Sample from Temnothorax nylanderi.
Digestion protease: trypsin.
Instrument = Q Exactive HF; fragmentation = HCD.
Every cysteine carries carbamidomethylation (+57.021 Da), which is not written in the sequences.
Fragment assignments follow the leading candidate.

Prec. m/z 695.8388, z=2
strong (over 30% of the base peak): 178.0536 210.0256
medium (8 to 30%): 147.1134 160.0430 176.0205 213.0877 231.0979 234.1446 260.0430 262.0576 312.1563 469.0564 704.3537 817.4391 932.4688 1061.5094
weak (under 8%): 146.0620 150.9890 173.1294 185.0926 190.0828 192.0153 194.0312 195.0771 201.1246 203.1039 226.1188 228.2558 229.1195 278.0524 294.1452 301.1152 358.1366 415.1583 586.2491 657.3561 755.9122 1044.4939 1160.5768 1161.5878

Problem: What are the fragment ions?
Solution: 147.1134 y1; 203.1039 a2; 213.0877 b2-H2O; 231.0979 b2; 234.1446 y2; 312.1563 b3-H2O; 358.1366 int NNE; 704.3537 y6; 817.4391 y7; 932.4688 y8; 1044.4939 y9-NH3; 1061.5094 y9; 1160.5768 y10; 1161.5878 y10 isotope

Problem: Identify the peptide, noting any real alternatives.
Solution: ETVEDLNNEISK
Posterior probability: 0.99
Alternative assignments: n/a

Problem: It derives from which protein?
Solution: Icarapin-like (LOC112457351, A0A6J1Q1S6, Temnothorax curvispinosus), residues 148 to 159 (shared; other genes: 1).

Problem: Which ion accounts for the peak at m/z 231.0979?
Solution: The peak at m/z 231.0979 is b2: the first 2 residues (ET), charge 1+.

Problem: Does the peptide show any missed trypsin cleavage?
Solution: The peptide contains none.

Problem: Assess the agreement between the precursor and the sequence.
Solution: The calculated m/z equals 695.8385; accordingly, the error equals +0.5 ppm.